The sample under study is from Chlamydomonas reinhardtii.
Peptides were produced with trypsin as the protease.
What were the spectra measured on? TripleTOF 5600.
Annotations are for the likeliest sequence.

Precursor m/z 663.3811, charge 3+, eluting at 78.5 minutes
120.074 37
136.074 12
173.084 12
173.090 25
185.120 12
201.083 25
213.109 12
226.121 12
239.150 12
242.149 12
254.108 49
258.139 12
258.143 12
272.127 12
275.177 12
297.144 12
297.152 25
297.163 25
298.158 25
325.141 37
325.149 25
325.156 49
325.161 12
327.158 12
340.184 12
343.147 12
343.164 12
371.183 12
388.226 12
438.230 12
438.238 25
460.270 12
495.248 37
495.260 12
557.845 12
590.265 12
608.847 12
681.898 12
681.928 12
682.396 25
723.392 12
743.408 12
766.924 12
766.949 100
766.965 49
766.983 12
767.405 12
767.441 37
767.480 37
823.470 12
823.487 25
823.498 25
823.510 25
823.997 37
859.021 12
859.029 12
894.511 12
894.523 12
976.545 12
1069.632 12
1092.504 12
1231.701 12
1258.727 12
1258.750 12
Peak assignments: y2 +QK (275.177), y10^2+ (557.845), y12^2+ +FT (681.898), y14^2+ +GL (766.949), y15^2+ +L (823.487), y16^2+ +A (859.021), y17^2+ +A (894.523), b2 +EA (201.083), b3 +A (272.127), b4 +A (343.164), y2-NH3 (258.143), b4-H2O (325.149), b5-H2O (438.238), b6-H2O (495.260), a2 (173.090), int. ALG (242.149)
Top candidate: EAAALGLFTRPLTTASIQK
Chance of being right: 0.90
Lower-ranked matches: n/a
Molecular formula: C89H150N24O27
Monoisotopic mass: 1987.1102 Da
Intensity explained: 27%
Cleavages seen: 7 of 18
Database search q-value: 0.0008
Protein: Elongation factor 3 (CHLRE_04g222700v5, A8ISZ1)
Location: 872-890
Protein's organism: Chlamydomonas reinhardtii
Observed mass: 1987.121 Da
Residues whose order the peaks leave open: E1-A2, G6-L7, F8-T9, R10-I17, Q18-K19